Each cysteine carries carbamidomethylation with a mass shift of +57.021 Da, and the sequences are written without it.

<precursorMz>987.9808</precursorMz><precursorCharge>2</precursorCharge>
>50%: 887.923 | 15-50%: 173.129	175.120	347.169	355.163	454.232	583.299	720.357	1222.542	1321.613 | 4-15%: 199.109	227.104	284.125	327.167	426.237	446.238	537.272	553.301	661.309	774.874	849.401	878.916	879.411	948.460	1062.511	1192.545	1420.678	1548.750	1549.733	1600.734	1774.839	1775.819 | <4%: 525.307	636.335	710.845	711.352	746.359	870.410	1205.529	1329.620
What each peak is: a(2) = 173.129; y(1) = 175.120; internal PE-CO = 199.109; internal PE = 227.104; internal PEG = 284.125; y(3) = 347.169; internal PEGA = 355.163; y(4) = 446.238; internal PEGAV = 454.232; b(6)-H2O = 537.272; internal PEGAVV = 553.301; y(5) = 583.299; b(7)-H2O = 636.335; y(11)(2+) = 661.309; y(12)(2+) = 710.845; y(12)(2+) M+1 = 711.352; y(6) = 720.357; y(13)(2+) = 746.359; y(14)(2+) = 774.874; y(7) = 849.401; y(16)-H2O(2+) = 878.916; y(16)-NH3(2+) = 879.411; y(16)(2+) = 887.923; y(9) = 1062.511; y(10) = 1222.542; y(11) = 1321.613; y(12) = 1420.678; y(14) = 1548.750; y(16) = 1774.839
Interpretation: SIPEGAVVCNVEHHVGDR
ID confidence: very high
PTMs: only the fixed ones | Molecular formula: C82H131N27O28S | Theoretical neutral mass: 1973.9378 Da | Mass error: +4.7 ppm | Explained intensity: 89% | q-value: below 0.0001 | Protein: Large ribosomal subunit protein uL2z (RPL8A, P46286) | Location: 106-123 | Observed mass: 1973.947 Da | Stretches of unproven order: S1-I2, P3-E4, N10-V11, G16-D17

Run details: Source species: Arabidopsis thaliana. Conditions of this sample: strain: Col-0; genotype: wild type; material: seedlings (cotyledons); treatment: none (no lincomycin); time: 6 days after sowing; extract: soluble protein fraction. The protease here was trypsin. Data acquired on Q Exactive.